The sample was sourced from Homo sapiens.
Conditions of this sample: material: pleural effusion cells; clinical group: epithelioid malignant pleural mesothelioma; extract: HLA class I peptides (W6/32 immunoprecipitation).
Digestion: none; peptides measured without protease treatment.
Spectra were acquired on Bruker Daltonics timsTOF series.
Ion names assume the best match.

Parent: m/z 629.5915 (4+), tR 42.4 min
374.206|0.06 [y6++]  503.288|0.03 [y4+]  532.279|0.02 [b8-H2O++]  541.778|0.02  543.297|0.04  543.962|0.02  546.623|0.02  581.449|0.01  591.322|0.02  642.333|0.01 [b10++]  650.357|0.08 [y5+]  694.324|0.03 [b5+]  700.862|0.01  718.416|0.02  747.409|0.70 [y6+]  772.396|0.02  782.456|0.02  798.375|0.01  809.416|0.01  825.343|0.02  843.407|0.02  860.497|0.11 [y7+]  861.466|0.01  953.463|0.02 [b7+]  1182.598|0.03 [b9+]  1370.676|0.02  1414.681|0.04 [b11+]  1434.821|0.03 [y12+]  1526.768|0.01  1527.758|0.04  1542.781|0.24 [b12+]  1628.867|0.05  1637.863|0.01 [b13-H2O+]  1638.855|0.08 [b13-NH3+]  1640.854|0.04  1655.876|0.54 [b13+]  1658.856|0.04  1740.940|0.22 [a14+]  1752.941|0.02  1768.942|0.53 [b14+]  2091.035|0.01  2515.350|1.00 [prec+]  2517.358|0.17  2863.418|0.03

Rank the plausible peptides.
TRWYSMKKTTMKIIPFNRLT
Match confidence: 0.99

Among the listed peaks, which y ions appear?
y4, y5, y6, y7 and y12.

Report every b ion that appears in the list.
b5, b7, b9, b10, b11, b12, b13 and b14.